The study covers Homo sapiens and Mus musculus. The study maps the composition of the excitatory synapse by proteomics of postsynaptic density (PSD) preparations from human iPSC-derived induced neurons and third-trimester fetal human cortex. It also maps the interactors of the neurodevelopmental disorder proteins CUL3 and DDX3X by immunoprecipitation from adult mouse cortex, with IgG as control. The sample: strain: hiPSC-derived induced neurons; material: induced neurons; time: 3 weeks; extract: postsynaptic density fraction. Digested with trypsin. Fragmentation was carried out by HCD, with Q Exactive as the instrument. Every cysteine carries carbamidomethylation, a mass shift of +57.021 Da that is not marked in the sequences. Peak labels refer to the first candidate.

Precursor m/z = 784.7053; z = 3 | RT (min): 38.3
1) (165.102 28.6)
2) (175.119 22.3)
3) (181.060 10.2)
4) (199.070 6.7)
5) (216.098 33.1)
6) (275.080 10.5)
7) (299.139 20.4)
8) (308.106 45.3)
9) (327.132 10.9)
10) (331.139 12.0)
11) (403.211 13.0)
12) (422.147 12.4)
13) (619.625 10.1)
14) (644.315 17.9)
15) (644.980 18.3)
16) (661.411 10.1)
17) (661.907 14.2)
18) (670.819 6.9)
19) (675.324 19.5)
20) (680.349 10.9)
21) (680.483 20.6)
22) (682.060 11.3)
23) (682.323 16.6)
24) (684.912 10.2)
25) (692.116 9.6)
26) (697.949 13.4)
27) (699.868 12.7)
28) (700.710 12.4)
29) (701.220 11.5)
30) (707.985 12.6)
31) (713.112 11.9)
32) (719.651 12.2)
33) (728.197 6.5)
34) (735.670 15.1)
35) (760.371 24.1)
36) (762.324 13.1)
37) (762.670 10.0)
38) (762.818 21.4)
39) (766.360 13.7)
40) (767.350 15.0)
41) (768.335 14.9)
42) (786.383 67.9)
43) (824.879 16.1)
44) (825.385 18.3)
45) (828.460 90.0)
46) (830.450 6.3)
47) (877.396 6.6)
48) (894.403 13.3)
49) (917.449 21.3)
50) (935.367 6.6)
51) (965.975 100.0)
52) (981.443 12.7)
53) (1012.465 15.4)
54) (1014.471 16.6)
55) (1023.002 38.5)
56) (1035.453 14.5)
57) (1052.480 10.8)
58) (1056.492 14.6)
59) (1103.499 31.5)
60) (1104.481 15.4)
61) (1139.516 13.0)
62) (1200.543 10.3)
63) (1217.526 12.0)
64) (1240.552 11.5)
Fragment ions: y1 +R at 175.119; y7 at 828.460; y9 +CD at 1103.499; y12(2+) +YRP at 760.371; y13(2+) +E at 824.879; y15(2+) +GK at 917.449; y16(2+) +P at 965.975; y16(3+) at 644.315; y17(2+) +N at 1023.002; b2 +FC at 308.106; b3 +N at 422.147; b12(2+) at 762.818; b16(2+) at 981.443; y17-NH3(2+) at 1014.471; y13(2+) 13C at 825.385
Candidates:
  FCNPGKEYRPCDPQLVSER	firm
Modified residues: only the fixed ones
Molecular formula: C100H154N30O32S2
Calculated mass: 2351.0787 Da
Backbone bonds with an ion: 9 of 18
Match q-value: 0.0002
Source protein: Spectrin beta chain, non-erythrocytic 2 (SPTBN2, O15020)
Order taken from the database: F1-C2, G5-K6, Y8-P10, C11-D12, P13-V16, S17-E18